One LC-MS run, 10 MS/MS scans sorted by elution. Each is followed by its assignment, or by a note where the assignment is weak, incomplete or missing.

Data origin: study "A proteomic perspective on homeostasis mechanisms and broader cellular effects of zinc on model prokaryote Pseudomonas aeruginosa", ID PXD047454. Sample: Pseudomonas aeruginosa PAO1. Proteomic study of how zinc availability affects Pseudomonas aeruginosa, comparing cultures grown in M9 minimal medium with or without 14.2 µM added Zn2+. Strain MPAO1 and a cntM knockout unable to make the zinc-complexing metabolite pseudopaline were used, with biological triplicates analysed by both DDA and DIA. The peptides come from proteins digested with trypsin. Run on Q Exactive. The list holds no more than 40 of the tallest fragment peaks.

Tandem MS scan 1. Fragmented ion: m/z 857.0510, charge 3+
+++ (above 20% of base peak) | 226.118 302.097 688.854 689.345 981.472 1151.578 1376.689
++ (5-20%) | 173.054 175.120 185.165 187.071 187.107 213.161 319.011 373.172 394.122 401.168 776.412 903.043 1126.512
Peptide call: ADDVYDDVDGQPQGLTGNDFK[Carbamidomethyl]SR [long shot, 25%]; ADDVYDDVDGQPQGLTGND[Carbamidomethyl]FKSR [long shot, 10%]
Same sequence; the site is what is uncertain.
Explained peaks, taking the likeliest candidate:
  173.054 int DG
  175.120 y1
  187.071 b2
  226.118 int QP
  302.097 b3
  373.172 a4
  394.122 int YDD
  401.168 b4
  688.854 y12^2+
  981.472 y8
  1151.578 y10
  1376.689 y12

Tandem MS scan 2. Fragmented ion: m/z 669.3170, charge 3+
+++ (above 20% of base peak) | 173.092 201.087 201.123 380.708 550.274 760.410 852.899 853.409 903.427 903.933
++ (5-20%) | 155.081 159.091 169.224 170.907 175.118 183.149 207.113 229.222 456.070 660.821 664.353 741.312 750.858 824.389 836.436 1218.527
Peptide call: AETGFGYIEQGAPLGNGFR, carrying a sodium ion in place of a proton (+21.982 Da) at an undetermined site [toss-up, 40%]
Explained peaks:
  173.092 a2
  175.118 y1
  201.087 b2
  380.708 y7^2+
  550.274 y5
  750.858 y14^2+
  760.410 y7
  824.389 y15^2+
  852.899 y16^2+
  903.427 y17^2+
  903.933 y17^2+ iso1

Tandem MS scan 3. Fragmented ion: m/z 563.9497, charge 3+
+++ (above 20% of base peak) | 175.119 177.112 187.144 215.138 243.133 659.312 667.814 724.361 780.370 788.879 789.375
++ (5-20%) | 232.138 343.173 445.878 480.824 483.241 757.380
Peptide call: IELPLSLEPGLEEGR with a calcium ion in place of two protons (+37.947 Da) (unlocalised) [toss-up, 40%]
Explained peaks:
  175.119 y1
  215.138 a2
  232.138 y2
  243.133 b2
  343.173 y3-18
  483.241 y13^3+
  667.814 y12^2+
  724.361 y13^2+
  757.380 y7
  780.370 y14-17^2+
  788.879 y14^2+
  789.375 y14^2+ iso1

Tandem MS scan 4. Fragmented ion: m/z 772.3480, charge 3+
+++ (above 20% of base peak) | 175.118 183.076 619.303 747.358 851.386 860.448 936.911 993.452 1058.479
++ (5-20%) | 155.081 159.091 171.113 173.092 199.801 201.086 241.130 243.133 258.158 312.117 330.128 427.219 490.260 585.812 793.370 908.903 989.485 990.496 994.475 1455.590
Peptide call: EAELGDDFDAAGLELQESVER, carrying a sodium ion in place of a proton (+21.982 Da) at an undetermined site [very likely, 90%]
Explained peaks:
  171.113 int LG
  173.092 a2
  175.118 y1
  183.076 b2-18
  201.086 b2
  243.133 int EL
  312.117 b3-18
  330.128 b3
  490.260 y4
  619.303 y5
  747.358 y6
  793.370 y14^2+
  860.448 y7
  936.911 y17^2+
  989.485 y8
  990.496 y8 iso1
  993.452 y18^2+
  1455.590 b14

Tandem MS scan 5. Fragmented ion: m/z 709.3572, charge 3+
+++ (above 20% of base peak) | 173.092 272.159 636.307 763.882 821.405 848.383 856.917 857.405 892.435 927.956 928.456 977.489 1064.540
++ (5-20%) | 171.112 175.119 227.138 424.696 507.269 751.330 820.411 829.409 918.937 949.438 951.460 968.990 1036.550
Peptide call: TAVAAADVVMILTPDEFQGR with a sodium ion in place of a proton (+21.982 Da) (unlocalised) [very likely, 90%]
Explained peaks:
  171.112 int AV
  173.092 b2
  175.119 y1
  272.159 b3
  424.696 y7^2+
  507.269 y4
  636.307 y5
  751.330 y6
  820.411 b9
  821.405 y14^2+
  848.383 y7
  856.917 y15^2+
  892.435 y16^2+
  918.937 y17-18^2+
  927.956 y17^2+
  928.456 y17^2+ iso1
  949.438 y8
  951.460 b10
  968.990 y18-17^2+
  977.489 y18^2+
  1036.550 a11
  1064.540 b11

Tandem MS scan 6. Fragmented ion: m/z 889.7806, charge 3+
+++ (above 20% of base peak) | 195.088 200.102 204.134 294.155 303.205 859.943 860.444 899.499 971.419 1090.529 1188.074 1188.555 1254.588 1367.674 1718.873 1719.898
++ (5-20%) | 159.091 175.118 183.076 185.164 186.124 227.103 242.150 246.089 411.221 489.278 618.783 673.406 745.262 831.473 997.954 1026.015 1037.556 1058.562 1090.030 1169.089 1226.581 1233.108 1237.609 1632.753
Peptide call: AQMNYDLIPSVIYTHPEIAWVGK with a sodium ion in place of a proton (+21.982 Da); the site is not settled [very likely, 90%]
Explained peaks:
  159.091 immonium W
  183.076 b2-17
  186.124 y2-18
  200.102 b2
  204.134 y2
  227.103 int PE
  246.089 int MN
  303.205 y3
  411.221 int PEIA
  489.278 y4
  673.406 y6
  745.262 b6
  899.499 y8
  971.419 b8
  997.954 b17^2+
  1090.030 b19^2+
  1090.529 b19^2+ iso1
  1169.089 y20^2+
  1226.581 a11
  1254.588 b11
  1367.674 b12

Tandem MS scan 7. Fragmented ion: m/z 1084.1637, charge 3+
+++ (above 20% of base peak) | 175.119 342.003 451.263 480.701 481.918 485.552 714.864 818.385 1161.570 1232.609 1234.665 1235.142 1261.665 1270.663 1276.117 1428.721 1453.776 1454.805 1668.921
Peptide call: ADAGGQALEDC[Carbamidomethyl]YIGVDDAPVAMHEVVDYLR isolated at M+1 [toss-up, 55%]
Explained peaks:
  175.119 y1
  451.263 y3
  714.864 y12^2+
  1161.570 y9
  1232.609 y10
  1428.721 y12

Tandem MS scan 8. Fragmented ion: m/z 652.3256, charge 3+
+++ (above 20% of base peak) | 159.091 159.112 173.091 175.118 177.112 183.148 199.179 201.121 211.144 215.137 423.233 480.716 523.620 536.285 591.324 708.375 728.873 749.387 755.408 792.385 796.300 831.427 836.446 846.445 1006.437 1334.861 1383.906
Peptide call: ATAQSAEDPILQWVTFR and a sodium ion in place of a proton (+21.982 Da), position not fixed by the fragments [very likely, 90%]
Explained peaks:
  159.091 immonium W
  173.091 b2
  175.118 y1
  183.148 int PI-28
  201.121 int VT
  211.144 int PI
  423.233 y3
  708.375 y5
  792.385 y13^2+
  796.300 b8
  836.446 y6
  1006.437 b10

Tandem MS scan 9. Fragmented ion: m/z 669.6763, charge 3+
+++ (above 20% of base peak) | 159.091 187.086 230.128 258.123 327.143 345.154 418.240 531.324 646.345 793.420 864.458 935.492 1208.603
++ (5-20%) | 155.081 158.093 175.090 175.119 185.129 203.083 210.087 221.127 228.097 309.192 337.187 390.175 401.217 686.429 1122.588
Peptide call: AWSVGPSISWAAFDLGSVR isolated at M+1 [near certain, 99%]
Explained peaks:
  155.081 int GP
  158.093 y1-17
  159.091 immonium W
  175.119 y1
  230.128 a2
  258.123 b2
  327.143 b3-18
  345.154 b3
  401.217 y4-17
  418.240 y4
  531.324 y5
  646.345 y6
  793.420 y7
  864.458 y8
  935.492 y9
  1208.603 y11

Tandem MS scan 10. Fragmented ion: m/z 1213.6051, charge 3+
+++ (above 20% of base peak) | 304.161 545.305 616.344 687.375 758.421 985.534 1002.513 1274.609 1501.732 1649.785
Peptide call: EAVDDELPLVAYFATPASVFGGIC[Carbamidomethyl]ENLAAAGLAER isolated at M+2 [toss-up, 60%]
Explained peaks:
  304.161 y2
  545.305 y5
  616.344 y6
  687.375 y7
  758.421 y8
  985.534 y10
  1274.609 y12
  1501.732 y15